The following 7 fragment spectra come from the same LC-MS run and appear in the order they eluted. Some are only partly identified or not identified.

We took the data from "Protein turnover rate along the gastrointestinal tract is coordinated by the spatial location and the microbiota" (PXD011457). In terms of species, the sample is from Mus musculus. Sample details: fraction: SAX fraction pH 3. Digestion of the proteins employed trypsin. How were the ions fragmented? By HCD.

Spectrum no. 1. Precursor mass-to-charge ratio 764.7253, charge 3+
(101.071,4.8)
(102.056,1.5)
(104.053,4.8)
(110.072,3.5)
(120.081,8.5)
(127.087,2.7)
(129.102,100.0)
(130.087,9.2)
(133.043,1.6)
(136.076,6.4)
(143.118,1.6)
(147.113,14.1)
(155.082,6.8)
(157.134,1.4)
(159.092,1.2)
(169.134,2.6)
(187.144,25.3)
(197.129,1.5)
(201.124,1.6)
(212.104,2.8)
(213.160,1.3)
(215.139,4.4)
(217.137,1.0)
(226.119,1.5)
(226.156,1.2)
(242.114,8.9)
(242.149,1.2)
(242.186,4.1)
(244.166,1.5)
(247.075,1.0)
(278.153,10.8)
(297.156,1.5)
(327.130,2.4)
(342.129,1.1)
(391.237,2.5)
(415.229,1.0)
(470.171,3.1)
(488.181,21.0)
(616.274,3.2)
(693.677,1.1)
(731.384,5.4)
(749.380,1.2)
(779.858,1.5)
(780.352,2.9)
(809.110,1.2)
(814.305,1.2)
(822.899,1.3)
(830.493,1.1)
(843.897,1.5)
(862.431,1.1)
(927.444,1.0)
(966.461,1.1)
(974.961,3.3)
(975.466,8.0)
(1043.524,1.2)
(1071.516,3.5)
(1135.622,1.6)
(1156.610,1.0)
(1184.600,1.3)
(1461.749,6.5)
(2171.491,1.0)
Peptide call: TLKPGSMDPNDFLREAQIMK with an M+1 precursor
Assignment confidence: 0.90
Matched intensity: 76%
Ion assignments:
(101.071,4.8) = imm(Q)
(102.056,1.5) = imm(E)
(104.053,4.8) = imm(M)
(110.072,3.5) = ?
(120.081,8.5) = imm(F)
(127.087,2.7) = ?
(129.102,100.0) = y(1)-H2O
(130.087,9.2) = y(1)-NH3
(133.043,1.6) = ?
(136.076,6.4) = ?
(143.118,1.6) = ?
(147.113,14.1) = y(1)
(155.082,6.8) = ?
(157.134,1.4) = ?
(159.092,1.2) = ?
(169.134,2.6) = ?
(187.144,25.3) = a(2)
(197.129,1.5) = b(2)-H2O
(201.124,1.6) = ?
(212.104,2.8) = ?
(213.160,1.3) = ?
(215.139,4.4) = b(2)
(217.137,1.0) = ?
(226.119,1.5) = ?
(226.156,1.2) = ?
(242.114,8.9) = int. PGS
(242.149,1.2) = ?
(242.186,4.1) = ?
(244.166,1.5) = ?
(247.075,1.0) = ?
(278.153,10.8) = y(2)
(297.156,1.5) = ?
(327.130,2.4) = int. DPN
(342.129,1.1) = ?
(391.237,2.5) = y(3)
(415.229,1.0) = ?
(470.171,3.1) = ?
(488.181,21.0) = int. PGSMD
(616.274,3.2) = ?
(693.677,1.1) = ?
(731.384,5.4) = y(12)++
(749.380,1.2) = ?
(779.858,1.5) = ?
(780.352,2.9) = ?
(809.110,1.2) = ?
(814.305,1.2) = ?
(822.899,1.3) = ?
(830.493,1.1) = ?
(843.897,1.5) = ?
(862.431,1.1) = ?
(927.444,1.0) = ?
(966.461,1.1) = y(17)-NH3++
(974.961,3.3) = y(17)++
(975.466,8.0) = y(17)++ 13C
(1043.524,1.2) = ?
(1071.516,3.5) = ?
(1135.622,1.6) = y(9)
(1156.610,1.0) = ?
(1184.600,1.3) = ?
(1461.749,6.5) = y(12)
(2171.491,1.0) = ?

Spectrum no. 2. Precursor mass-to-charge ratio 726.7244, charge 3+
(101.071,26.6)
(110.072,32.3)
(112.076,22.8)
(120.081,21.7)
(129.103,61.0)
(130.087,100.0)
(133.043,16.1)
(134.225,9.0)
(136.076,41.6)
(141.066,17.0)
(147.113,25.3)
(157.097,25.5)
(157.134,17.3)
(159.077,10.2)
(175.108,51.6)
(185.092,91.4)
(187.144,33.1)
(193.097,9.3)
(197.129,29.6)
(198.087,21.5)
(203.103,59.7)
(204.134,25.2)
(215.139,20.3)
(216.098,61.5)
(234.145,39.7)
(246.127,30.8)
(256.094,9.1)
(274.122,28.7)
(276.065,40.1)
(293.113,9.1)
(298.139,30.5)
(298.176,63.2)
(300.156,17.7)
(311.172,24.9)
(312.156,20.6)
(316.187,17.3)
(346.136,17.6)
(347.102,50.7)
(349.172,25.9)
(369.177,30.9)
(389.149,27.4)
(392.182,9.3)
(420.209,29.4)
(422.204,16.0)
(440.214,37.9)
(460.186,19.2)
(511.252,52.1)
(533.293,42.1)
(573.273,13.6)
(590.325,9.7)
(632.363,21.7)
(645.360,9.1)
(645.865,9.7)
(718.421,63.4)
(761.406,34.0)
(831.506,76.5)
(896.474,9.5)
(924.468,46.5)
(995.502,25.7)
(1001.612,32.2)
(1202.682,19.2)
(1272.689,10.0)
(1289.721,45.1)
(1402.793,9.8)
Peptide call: TTLADC(cam)LISSNGIISSRLAGK with an M+1 precursor
Assignment confidence: 0.99
Matched intensity: 47%
Species: Mus musculus
Ion assignments:
(101.071,26.6) = ?
(110.072,32.3) = ?
(112.076,22.8) = ?
(120.081,21.7) = ?
(129.103,61.0) = y(1)-H2O
(130.087,100.0) = y(1)-NH3
(133.043,16.1) = imm(C(cam))
(134.225,9.0) = ?
(136.076,41.6) = ?
(141.066,17.0) = ?
(147.113,25.3) = y(1)
(157.097,25.5) = ?
(157.134,17.3) = ?
(159.077,10.2) = ?
(175.108,51.6) = a(2)
(185.092,91.4) = b(2)-H2O
(187.144,33.1) = ?
(193.097,9.3) = ?
(197.129,29.6) = ?
(198.087,21.5) = ?
(203.103,59.7) = b(2)
(204.134,25.2) = y(2)
(215.139,20.3) = ?
(216.098,61.5) = ?
(234.145,39.7) = ?
(246.127,30.8) = ?
(256.094,9.1) = ?
(274.122,28.7) = ?
(276.065,40.1) = ?
(293.113,9.1) = ?
(298.139,30.5) = ?
(298.176,63.2) = b(3)-H2O
(300.156,17.7) = int. LAD
(311.172,24.9) = ?
(312.156,20.6) = ?
(316.187,17.3) = b(3)
(346.136,17.6) = int. SSNG
(347.102,50.7) = int. ADC(cam)
(349.172,25.9) = ?
(369.177,30.9) = ?
(389.149,27.4) = int. DC(cam)L
(392.182,9.3) = ?
(420.209,29.4) = ?
(422.204,16.0) = ?
(440.214,37.9) = ?
(460.186,19.2) = int. LADC(cam)
(511.252,52.1) = ?
(533.293,42.1) = ?
(573.273,13.6) = ?
(590.325,9.7) = ?
(632.363,21.7) = ?
(645.360,9.1) = y(13)++
(645.865,9.7) = y(13)++ 13C
(718.421,63.4) = y(7)
(761.406,34.0) = ?
(831.506,76.5) = y(8)
(896.474,9.5) = ?
(924.468,46.5) = ?
(995.502,25.7) = ?
(1001.612,32.2) = y(10)
(1202.682,19.2) = y(12)
(1272.689,10.0) = y(13)-NH3
(1289.721,45.1) = y(13)
(1402.793,9.8) = y(14)

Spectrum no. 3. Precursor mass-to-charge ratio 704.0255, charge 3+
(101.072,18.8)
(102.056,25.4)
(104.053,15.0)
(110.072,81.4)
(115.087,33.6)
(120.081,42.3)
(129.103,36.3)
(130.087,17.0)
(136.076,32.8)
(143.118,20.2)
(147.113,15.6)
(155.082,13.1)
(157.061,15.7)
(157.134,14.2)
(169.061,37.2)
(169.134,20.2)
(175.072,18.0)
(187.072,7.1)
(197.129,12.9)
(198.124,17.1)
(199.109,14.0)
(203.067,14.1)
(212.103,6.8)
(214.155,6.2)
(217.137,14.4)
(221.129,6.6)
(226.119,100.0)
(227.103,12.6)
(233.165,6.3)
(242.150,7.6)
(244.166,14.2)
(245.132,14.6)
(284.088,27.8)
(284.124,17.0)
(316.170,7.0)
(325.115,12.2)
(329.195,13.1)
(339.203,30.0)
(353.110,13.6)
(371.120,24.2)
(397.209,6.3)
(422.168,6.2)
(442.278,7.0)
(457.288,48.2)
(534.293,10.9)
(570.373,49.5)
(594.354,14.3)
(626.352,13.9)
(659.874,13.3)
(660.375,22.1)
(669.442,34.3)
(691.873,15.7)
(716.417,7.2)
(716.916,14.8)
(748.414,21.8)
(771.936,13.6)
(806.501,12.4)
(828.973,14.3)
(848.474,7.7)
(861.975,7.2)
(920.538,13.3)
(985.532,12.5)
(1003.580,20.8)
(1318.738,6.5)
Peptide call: EGDSPQLMAIM(ox)NHVLGPRK with an M+1 precursor
Assignment confidence: 0.98
Matched intensity: 53%
Species: Mus musculus
Ion assignments:
(101.072,18.8) = imm(Q)
(102.056,25.4) = a(1)
(104.053,15.0) = imm(M)
(110.072,81.4) = imm(H)
(115.087,33.6) = ?
(120.081,42.3) = ?
(129.103,36.3) = y(1)-H2O
(130.087,17.0) = y(1)-NH3
(136.076,32.8) = ?
(143.118,20.2) = ?
(147.113,15.6) = y(1)
(155.082,13.1) = ?
(157.061,15.7) = ?
(157.134,14.2) = ?
(169.061,37.2) = b(2)-H2O
(169.134,20.2) = ?
(175.072,18.0) = ?
(187.072,7.1) = b(2)
(197.129,12.9) = ?
(198.124,17.1) = ?
(199.109,14.0) = ?
(203.067,14.1) = ?
(212.103,6.8) = ?
(214.155,6.2) = ?
(217.137,14.4) = ?
(221.129,6.6) = ?
(226.119,100.0) = ?
(227.103,12.6) = ?
(233.165,6.3) = ?
(242.150,7.6) = ?
(244.166,14.2) = ?
(245.132,14.6) = ?
(284.088,27.8) = b(3)-H2O
(284.124,17.0) = ?
(316.170,7.0) = int. LMA
(325.115,12.2) = ?
(329.195,13.1) = ?
(339.203,30.0) = int. PQL
(353.110,13.6) = ?
(371.120,24.2) = b(4)-H2O
(397.209,6.3) = ?
(422.168,6.2) = ?
(442.278,7.0) = ?
(457.288,48.2) = y(4)
(534.293,10.9) = y(9)++
(570.373,49.5) = y(5)
(594.354,14.3) = y(11)-CH4SO++
(626.352,13.9) = y(11)++
(659.874,13.3) = y(12)-CH4SO++
(660.375,22.1) = y(12)-CH4SO++ 13C
(669.442,34.3) = y(6)
(691.873,15.7) = y(12)++
(716.417,7.2) = y(13)-CH4SO++
(716.916,14.8) = y(13)-CH4SO++ 13C
(748.414,21.8) = y(13)++
(771.936,13.6) = ?
(806.501,12.4) = y(7)
(828.973,14.3) = ?
(848.474,7.7) = ?
(861.975,7.2) = ?
(920.538,13.3) = y(8)
(985.532,12.5) = ?
(1003.580,20.8) = y(9)-CH4SO
(1318.738,6.5) = y(12)-CH4SO

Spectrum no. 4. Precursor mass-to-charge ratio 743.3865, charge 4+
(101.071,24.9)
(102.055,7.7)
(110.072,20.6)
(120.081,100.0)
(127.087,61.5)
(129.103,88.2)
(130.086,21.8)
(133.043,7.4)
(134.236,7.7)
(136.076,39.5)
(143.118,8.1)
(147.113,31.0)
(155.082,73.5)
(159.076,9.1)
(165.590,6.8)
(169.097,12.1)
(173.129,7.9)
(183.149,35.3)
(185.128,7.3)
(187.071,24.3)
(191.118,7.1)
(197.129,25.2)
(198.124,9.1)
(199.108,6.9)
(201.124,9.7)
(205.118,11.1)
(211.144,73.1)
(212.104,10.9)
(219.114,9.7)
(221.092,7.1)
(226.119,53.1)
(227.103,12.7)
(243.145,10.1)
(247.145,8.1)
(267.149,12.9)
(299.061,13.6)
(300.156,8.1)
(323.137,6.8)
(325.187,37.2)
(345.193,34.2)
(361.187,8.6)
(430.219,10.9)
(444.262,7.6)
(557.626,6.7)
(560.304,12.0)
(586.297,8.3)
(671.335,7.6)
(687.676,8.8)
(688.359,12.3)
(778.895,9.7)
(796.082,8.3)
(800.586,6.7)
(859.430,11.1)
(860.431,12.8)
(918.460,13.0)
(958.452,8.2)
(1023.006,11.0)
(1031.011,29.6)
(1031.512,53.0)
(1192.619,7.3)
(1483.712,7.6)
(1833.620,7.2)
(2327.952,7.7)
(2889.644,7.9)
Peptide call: GPAFVNPLIPENKEEEELFKQGELNK with an M+1 precursor
Assignment confidence: 0.80
Lower-ranked matches: GPAFVNPLIPEN(deam)KEEEELFKQGELNK (0.05)
Species: Mus musculus
Ion assignments (first sequence):
(101.071,24.9) = imm(Q)
(102.055,7.7) = imm(E)
(110.072,20.6) = ?
(120.081,100.0) = imm(F)
(127.087,61.5) = a(2)
(129.103,88.2) = y(1)-H2O
(130.086,21.8) = y(1)-NH3
(133.043,7.4) = ?
(134.236,7.7) = ?
(136.076,39.5) = ?
(143.118,8.1) = ?
(147.113,31.0) = y(1)
(155.082,73.5) = b(2)
(159.076,9.1) = ?
(165.590,6.8) = ?
(169.097,12.1) = ?
(173.129,7.9) = ?
(183.149,35.3) = ?
(185.128,7.3) = ?
(187.071,24.3) = ?
(191.118,7.1) = ?
(197.129,25.2) = ?
(198.124,9.1) = a(3)
(199.108,6.9) = ?
(201.124,9.7) = ?
(205.118,11.1) = ?
(211.144,73.1) = ?
(212.104,10.9) = ?
(219.114,9.7) = ?
(221.092,7.1) = ?
(226.119,53.1) = b(3)
(227.103,12.7) = ?
(243.145,10.1) = y(2)-H2O
(247.145,8.1) = ?
(267.149,12.9) = ?
(299.061,13.6) = ?
(300.156,8.1) = int. GEL
(323.137,6.8) = ?
(325.187,37.2) = int. NPL
(345.193,34.2) = ?
(361.187,8.6) = int. FVN
(430.219,10.9) = ?
(444.262,7.6) = ?
(557.626,6.7) = ?
(560.304,12.0) = y(5)
(586.297,8.3) = b(6)
(671.335,7.6) = y(6)-NH3
(687.676,8.8) = y(17)+++
(688.359,12.3) = y(6)
(778.895,9.7) = ?
(796.082,8.3) = ?
(800.586,6.7) = ?
(859.430,11.1) = ?
(860.431,12.8) = ?
(918.460,13.0) = ?
(958.452,8.2) = ?
(1023.006,11.0) = ?
(1031.011,29.6) = y(17)++
(1031.512,53.0) = y(17)++ 13C
(1192.619,7.3) = y(20)++
(1483.712,7.6) = ?
(1833.620,7.2) = ?
(2327.952,7.7) = ?
(2889.644,7.9) = ?

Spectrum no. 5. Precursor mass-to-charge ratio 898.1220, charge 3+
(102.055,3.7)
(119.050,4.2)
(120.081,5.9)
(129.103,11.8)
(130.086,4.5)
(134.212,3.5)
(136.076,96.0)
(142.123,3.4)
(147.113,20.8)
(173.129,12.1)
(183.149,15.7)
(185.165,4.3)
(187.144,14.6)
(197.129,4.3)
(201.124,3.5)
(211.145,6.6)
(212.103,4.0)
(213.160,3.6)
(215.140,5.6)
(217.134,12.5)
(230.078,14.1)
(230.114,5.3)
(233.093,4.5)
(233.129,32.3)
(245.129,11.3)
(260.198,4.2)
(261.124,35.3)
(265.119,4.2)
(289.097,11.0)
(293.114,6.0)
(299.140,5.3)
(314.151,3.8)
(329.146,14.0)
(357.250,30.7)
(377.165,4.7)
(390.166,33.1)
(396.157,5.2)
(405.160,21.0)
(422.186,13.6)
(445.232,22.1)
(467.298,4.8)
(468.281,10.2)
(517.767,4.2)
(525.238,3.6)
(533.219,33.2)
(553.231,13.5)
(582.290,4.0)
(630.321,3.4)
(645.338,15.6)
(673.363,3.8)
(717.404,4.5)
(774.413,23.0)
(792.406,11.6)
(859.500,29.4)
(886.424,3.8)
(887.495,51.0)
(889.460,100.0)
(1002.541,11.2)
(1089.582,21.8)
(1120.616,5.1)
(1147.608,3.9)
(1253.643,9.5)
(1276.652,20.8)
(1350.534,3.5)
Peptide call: LTSSRTQLPYEYYSLPFC(cam)QPIK with an M+1 precursor
Assignment confidence: 0.99
Matched intensity: 86%
Species: Mus musculus
Ion assignments:
(102.055,3.7) = imm(E)
(119.050,4.2) = ?
(120.081,5.9) = imm(F)
(129.103,11.8) = y(1)-H2O
(130.086,4.5) = y(1)-NH3
(134.212,3.5) = ?
(136.076,96.0) = imm(Y)
(142.123,3.4) = ?
(147.113,20.8) = y(1)
(173.129,12.1) = int. SL-CO
(183.149,15.7) = int. LP-CO
(185.165,4.3) = ?
(187.144,14.6) = a(2)
(197.129,4.3) = b(2)-H2O
(201.124,3.5) = int. SL
(211.145,6.6) = int. LP
(212.103,4.0) = int. TQ-H2O
(213.160,3.6) = ?
(215.140,5.6) = b(2)
(217.134,12.5) = int. PF-CO
(230.078,14.1) = ?
(230.114,5.3) = int. TQ
(233.093,4.5) = ?
(233.129,32.3) = int. PY-CO
(245.129,11.3) = int. PF
(260.198,4.2) = y(2)
(261.124,35.3) = int. PY
(265.119,4.2) = int. YE-CO
(289.097,11.0) = int. C(cam)Q
(293.114,6.0) = int. YE
(299.140,5.3) = ?
(314.151,3.8) = ?
(329.146,14.0) = ?
(357.250,30.7) = y(3)
(377.165,4.7) = ?
(390.166,33.1) = int. PYE
(396.157,5.2) = ?
(405.160,21.0) = int. PFC(cam)
(422.186,13.6) = ?
(445.232,22.1) = y(7)++
(467.298,4.8) = y(4)-H2O
(468.281,10.2) = y(4)-NH3
(517.767,4.2) = ?
(525.238,3.6) = ?
(533.219,33.2) = int. PFC(cam)Q
(553.231,13.5) = int. PYEY
(582.290,4.0) = ?
(630.321,3.4) = b(11)-NH3++
(645.338,15.6) = y(5)
(673.363,3.8) = ?
(717.404,4.5) = ?
(774.413,23.0) = b(7)
(792.406,11.6) = y(6)
(859.500,29.4) = a(8)
(886.424,3.8) = ?
(887.495,51.0) = b(8)
(889.460,100.0) = y(7)
(1002.541,11.2) = y(8)
(1089.582,21.8) = y(9)
(1120.616,5.1) = ?
(1147.608,3.9) = b(10)
(1253.643,9.5) = ?
(1276.652,20.8) = b(11)
(1350.534,3.5) = ?

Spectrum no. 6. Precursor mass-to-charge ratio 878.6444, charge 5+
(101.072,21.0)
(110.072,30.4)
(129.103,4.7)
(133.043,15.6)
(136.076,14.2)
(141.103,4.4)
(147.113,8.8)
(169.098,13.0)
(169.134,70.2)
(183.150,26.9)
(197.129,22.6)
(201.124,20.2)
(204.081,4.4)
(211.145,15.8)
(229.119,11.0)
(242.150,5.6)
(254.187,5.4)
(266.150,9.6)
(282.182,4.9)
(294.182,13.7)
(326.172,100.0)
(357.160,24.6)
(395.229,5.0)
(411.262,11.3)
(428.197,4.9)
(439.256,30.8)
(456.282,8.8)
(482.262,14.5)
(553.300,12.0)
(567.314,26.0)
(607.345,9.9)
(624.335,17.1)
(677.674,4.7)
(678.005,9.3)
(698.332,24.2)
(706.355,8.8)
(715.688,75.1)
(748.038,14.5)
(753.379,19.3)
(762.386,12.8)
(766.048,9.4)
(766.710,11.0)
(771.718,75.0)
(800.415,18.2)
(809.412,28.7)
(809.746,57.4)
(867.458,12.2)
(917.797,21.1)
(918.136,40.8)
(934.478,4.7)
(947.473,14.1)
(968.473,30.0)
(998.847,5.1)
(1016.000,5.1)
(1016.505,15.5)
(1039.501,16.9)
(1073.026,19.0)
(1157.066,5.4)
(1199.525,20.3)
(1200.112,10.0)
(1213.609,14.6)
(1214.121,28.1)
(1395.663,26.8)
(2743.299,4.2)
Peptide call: EMSNPQPRRSGLLPAVC(cam)HNPALPLDLQPVC(cam)ASQEAASTFK with an M+2 precursor
Assignment confidence: 0.90
Matched intensity: 89%
Species: Mus musculus
Ion assignments:
(101.072,21.0) = imm(Q)
(110.072,30.4) = imm(H)
(129.103,4.7) = y(1)-H2O
(133.043,15.6) = imm(C(cam))
(136.076,14.2) = ?
(141.103,4.4) = int. PA-CO
(147.113,8.8) = y(1)
(169.098,13.0) = int. PA
(169.134,70.2) = int. PV-CO
(183.150,26.9) = int. LP-CO
(197.129,22.6) = int. PV
(201.124,20.2) = int. LD-CO
(204.081,4.4) = ?
(211.145,15.8) = int. LP
(229.119,11.0) = int. LD
(242.150,5.6) = int. LQ
(254.187,5.4) = ?
(266.150,9.6) = ?
(282.182,4.9) = int. LPA
(294.182,13.7) = y(2)
(326.172,100.0) = int. PLD
(357.160,24.6) = int. PVC(cam)
(395.229,5.0) = y(3)
(411.262,11.3) = ?
(428.197,4.9) = int. PAVC(cam)
(439.256,30.8) = int. LPLD
(456.282,8.8) = ?
(482.262,14.5) = y(4)
(553.300,12.0) = y(5)
(567.314,26.0) = int. PLDLQ
(607.345,9.9) = int. PALPLD
(624.335,17.1) = y(6)
(677.674,4.7) = b(18)+++
(678.005,9.3) = b(18)+++ 13C
(698.332,24.2) = y(13)++
(706.355,8.8) = ?
(715.688,75.1) = b(19)+++
(748.038,14.5) = b(20)+++
(753.379,19.3) = y(7)
(762.386,12.8) = ?
(766.048,9.4) = ?
(766.710,11.0) = ?
(771.718,75.0) = b(21)+++
(800.415,18.2) = ?
(809.412,28.7) = b(22)+++
(809.746,57.4) = b(22)+++ 13C
(867.458,12.2) = b(16)++
(917.797,21.1) = b(25)+++
(918.136,40.8) = b(25)+++ 13C
(934.478,4.7) = ?
(947.473,14.1) = b(17)++
(968.473,30.0) = y(9)
(998.847,5.1) = ?
(1016.000,5.1) = b(18)++
(1016.505,15.5) = b(18)++ 13C
(1039.501,16.9) = y(10)
(1073.026,19.0) = b(19)++
(1157.066,5.4) = b(21)++
(1199.525,20.3) = y(11)
(1200.112,10.0) = ?
(1213.609,14.6) = b(22)++
(1214.121,28.1) = b(22)++ 13C
(1395.663,26.8) = y(13)
(2743.299,4.2) = ?

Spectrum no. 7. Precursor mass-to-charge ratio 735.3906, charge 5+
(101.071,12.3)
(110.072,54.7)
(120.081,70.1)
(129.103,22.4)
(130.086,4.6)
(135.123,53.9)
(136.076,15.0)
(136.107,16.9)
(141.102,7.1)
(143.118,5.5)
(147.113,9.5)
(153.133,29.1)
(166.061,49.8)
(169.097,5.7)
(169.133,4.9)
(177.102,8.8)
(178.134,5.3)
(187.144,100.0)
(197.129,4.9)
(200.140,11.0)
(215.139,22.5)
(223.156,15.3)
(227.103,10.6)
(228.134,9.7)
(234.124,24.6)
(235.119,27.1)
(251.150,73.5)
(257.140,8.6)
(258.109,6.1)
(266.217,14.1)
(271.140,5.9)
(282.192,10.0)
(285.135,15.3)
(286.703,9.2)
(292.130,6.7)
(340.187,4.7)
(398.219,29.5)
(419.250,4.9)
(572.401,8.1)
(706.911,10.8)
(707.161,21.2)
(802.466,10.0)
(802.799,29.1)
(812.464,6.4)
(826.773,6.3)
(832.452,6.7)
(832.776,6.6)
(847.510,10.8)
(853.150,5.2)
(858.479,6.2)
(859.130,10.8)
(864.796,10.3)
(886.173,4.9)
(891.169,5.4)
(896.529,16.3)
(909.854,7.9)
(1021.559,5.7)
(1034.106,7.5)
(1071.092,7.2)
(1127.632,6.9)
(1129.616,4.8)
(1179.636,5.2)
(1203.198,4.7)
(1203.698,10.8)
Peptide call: TLSGFSSTSVLPHTGYIYHSDIVQSLPPDLRRK with an M+1 precursor
Assignment confidence: 0.60
Lower-ranked matches: anything else (0.40)
Ion assignments:
(101.071,12.3) = imm(Q)
(110.072,54.7) = imm(H)
(120.081,70.1) = imm(F)
(129.103,22.4) = y(1)-H2O
(130.086,4.6) = y(1)-NH3
(135.123,53.9) = ?
(136.076,15.0) = imm(Y)
(136.107,16.9) = ?
(141.102,7.1) = ?
(143.118,5.5) = ?
(147.113,9.5) = y(1)
(153.133,29.1) = ?
(166.061,49.8) = ?
(169.097,5.7) = ?
(169.133,4.9) = ?
(177.102,8.8) = ?
(178.134,5.3) = ?
(187.144,100.0) = a(2)
(197.129,4.9) = b(2)-H2O
(200.140,11.0) = ?
(215.139,22.5) = b(2)
(223.156,15.3) = ?
(227.103,10.6) = ?
(228.134,9.7) = ?
(234.124,24.6) = ?
(235.119,27.1) = ?
(251.150,73.5) = ?
(257.140,8.6) = ?
(258.109,6.1) = ?
(266.217,14.1) = ?
(271.140,5.9) = ?
(282.192,10.0) = ?
(285.135,15.3) = ?
(286.703,9.2) = y(4)++
(292.130,6.7) = int. SGF
(340.187,4.7) = ?
(398.219,29.5) = ?
(419.250,4.9) = ?
(572.401,8.1) = y(4)
(706.911,10.8) = ?
(707.161,21.2) = ?
(802.466,10.0) = ?
(802.799,29.1) = ?
(812.464,6.4) = y(14)++
(826.773,6.3) = ?
(832.452,6.7) = y(21)+++
(832.776,6.6) = ?
(847.510,10.8) = ?
(853.150,5.2) = ?
(858.479,6.2) = ?
(859.130,10.8) = ?
(864.796,10.3) = y(22)+++
(886.173,4.9) = ?
(891.169,5.4) = ?
(896.529,16.3) = ?
(909.854,7.9) = ?
(1021.559,5.7) = ?
(1034.106,7.5) = ?
(1071.092,7.2) = ?
(1127.632,6.9) = ?
(1129.616,4.8) = ?
(1179.636,5.2) = y(20)++
(1203.198,4.7) = ?
(1203.698,10.8) = ?